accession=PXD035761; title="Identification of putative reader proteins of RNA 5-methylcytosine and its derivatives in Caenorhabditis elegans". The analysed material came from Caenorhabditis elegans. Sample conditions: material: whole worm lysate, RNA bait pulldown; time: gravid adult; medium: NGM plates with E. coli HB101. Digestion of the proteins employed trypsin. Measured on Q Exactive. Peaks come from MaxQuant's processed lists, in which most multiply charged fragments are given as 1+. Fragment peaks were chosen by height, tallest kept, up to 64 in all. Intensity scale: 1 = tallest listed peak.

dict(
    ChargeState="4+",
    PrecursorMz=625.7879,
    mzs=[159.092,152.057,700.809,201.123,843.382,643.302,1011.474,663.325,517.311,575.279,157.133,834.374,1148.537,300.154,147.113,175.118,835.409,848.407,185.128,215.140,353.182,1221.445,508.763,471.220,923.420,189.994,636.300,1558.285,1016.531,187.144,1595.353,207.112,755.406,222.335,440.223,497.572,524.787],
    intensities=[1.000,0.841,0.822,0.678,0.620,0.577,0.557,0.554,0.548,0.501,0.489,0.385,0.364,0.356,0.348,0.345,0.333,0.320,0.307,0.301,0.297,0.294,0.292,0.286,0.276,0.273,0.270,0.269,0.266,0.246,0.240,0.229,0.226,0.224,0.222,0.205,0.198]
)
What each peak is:
y1 +R	175.12
y4 +IQT	517.31
y7 +TDD	848.41
y8 +Y	1011.47
y9 +H	1148.54
y10(2+) +H	643.30
y11(2+) +N(+0.98)	700.81
y13(2+) +WV	843.38
b2 +IA	185.13
b3 +D	300.15
y13-H2O(2+)	834.37
a2	157.13
imm(W)	159.09
Sequence: IADLGNAC(+57.02)WVN(+0.98)HHYTDDIQTR, high
Modifications: carbamidomethylation on C8 and deamidation on N11
Elemental formula: C107H158N32O36S
Calculated mass: 2499.1237 Da
Intensity explained: 46%
Bond coverage: 10 of 20
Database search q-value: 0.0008
Taxon: Caenorhabditis elegans
Measured neutral mass: 2499.122 Da